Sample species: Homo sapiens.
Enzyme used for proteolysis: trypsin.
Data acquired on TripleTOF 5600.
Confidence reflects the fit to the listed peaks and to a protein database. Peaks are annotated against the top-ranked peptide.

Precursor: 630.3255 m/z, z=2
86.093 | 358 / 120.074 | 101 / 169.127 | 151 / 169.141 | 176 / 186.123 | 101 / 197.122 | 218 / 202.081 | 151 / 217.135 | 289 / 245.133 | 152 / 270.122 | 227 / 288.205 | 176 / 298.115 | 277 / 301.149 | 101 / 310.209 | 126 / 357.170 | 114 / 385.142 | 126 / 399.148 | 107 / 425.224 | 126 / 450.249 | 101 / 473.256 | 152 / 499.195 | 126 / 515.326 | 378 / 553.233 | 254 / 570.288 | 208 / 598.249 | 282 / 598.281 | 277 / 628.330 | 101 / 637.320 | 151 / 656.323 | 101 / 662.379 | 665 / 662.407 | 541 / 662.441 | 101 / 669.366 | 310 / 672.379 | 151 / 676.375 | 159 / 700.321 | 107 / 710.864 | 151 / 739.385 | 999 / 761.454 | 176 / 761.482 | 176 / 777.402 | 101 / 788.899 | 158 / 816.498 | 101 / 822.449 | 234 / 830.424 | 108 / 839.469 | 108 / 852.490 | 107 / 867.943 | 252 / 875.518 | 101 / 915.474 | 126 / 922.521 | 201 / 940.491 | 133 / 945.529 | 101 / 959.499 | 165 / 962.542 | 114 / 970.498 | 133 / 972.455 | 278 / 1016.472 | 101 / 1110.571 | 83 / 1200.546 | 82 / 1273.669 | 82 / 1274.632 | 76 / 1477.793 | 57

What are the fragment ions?
288.205	y2 +LR
515.326	y4 +NI
662.407	y5 +F
761.454	y6 +V
875.518	y7 +N
962.542	y8 +S
298.115	b2 +(-17.03)-QW
499.195	b4 +SN
972.455	b8
945.529	y8-NH3
473.256	y8-NH3(2+)
270.122	a2
301.149	internal SNV

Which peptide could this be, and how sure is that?
(-17.03)-QWSNVFNILR (prob. 99%)

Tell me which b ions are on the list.
b2, b4 and b8.